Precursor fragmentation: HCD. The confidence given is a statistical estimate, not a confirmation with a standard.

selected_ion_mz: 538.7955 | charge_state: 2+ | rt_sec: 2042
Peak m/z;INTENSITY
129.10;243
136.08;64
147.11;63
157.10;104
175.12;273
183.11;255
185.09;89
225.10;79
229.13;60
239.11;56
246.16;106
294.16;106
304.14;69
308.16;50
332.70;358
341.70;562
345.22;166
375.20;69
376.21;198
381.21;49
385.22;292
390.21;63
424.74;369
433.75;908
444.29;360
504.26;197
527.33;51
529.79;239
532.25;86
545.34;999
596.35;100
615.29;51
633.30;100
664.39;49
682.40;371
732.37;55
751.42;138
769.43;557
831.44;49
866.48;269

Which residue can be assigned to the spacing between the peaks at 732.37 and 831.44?
The two peaks differ by 99.07; this matches valine (V), residue mass 99.07.

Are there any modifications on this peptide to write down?
Yes, specifically cyclisation to pyroglutamate on the N-terminus.

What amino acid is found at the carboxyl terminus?
R = arginine.

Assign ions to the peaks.
PS-CO internal = 157.10; y1 = 175.12; a2 = 183.11; PS internal = 185.09; SH internal = 225.10; y2-NH3 = 229.13; HT internal = 239.11; y2 = 246.16; b3 = 308.16; y6-H2O^2 = 332.70; y6^2 = 341.70; y3 = 345.22; y7-H2O^2 = 376.21; y7^2 = 385.22; y8-H2O^2 = 424.74; y8^2 = 433.75; y4 = 444.29; a5 = 504.26; y5-H2O = 527.33; p-H2O^2 = 529.79; b5 = 532.25; y5 = 545.34; b6-H2O = 615.29; b6 = 633.30; y6-H2O = 664.39; y6 = 682.40; b7 = 732.37; y7-H2O = 751.42; y7 = 769.43; b8 = 831.44; y8 = 866.48

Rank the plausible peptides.
(pyro)-QVPSHTVVAR
Match confidence: 0.99